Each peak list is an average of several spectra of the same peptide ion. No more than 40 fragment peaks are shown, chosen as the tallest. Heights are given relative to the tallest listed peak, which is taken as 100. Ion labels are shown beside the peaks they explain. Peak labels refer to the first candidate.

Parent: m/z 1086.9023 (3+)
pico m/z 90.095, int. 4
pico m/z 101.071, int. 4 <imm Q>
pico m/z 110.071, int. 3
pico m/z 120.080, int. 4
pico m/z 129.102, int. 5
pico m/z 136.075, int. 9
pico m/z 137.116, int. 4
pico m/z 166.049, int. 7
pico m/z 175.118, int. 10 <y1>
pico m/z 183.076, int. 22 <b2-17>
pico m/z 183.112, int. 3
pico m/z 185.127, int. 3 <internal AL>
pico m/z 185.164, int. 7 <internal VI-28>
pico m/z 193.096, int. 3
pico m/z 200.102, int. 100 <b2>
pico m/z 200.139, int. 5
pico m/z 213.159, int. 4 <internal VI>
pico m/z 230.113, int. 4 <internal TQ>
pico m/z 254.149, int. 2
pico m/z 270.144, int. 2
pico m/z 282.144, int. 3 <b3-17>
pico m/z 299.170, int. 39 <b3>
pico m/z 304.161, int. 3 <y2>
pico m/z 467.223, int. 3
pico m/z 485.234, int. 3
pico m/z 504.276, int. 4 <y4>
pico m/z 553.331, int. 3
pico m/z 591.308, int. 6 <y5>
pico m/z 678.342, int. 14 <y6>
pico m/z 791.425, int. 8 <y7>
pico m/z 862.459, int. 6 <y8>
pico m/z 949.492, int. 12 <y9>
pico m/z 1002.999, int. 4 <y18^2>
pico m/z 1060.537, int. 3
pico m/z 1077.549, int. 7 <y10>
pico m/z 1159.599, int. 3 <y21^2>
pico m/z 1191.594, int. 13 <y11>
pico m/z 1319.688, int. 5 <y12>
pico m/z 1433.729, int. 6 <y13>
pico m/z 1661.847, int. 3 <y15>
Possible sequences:
1. AQVINTNSLSLITQNN[Deamidated]INKNQSALSSSIER	75%
2. AQVINTNSLSLITQN[Deamidated]NINKNQSALSSSIER	15%
3. AQVINTNSLSLITQNNIN[Deamidated]KNQSALSSSIER	5%
These differ only in where the modification sits.

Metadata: The sample originates from Escherichia coli. The technique used to fragment the peptides was HCD.